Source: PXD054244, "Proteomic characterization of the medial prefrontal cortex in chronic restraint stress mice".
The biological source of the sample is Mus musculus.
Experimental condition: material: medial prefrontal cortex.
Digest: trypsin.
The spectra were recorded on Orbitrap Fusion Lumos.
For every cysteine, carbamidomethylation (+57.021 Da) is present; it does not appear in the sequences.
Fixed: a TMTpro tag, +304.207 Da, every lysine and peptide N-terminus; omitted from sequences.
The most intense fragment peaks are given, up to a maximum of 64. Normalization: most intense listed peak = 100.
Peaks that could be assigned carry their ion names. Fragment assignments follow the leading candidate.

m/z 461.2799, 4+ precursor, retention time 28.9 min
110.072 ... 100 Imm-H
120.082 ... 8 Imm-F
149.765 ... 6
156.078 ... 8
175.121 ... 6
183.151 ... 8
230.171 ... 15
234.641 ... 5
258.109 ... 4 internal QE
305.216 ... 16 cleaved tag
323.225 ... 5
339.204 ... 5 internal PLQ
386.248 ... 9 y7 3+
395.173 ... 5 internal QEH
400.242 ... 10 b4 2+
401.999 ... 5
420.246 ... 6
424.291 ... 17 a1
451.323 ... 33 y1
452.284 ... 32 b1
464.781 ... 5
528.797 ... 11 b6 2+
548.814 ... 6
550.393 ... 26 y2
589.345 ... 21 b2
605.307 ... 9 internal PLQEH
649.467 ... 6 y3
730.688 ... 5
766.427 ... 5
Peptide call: FHPLQEHVVK (99%)
Modifications: only the fixed ones | Calculated monoisotopic mass: 1841.0809 Da | Error: +5.2 ppm | Intensity explained: 78% | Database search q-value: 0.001 | Species: Mus musculus | Residues the ladder does not order: Q5-E6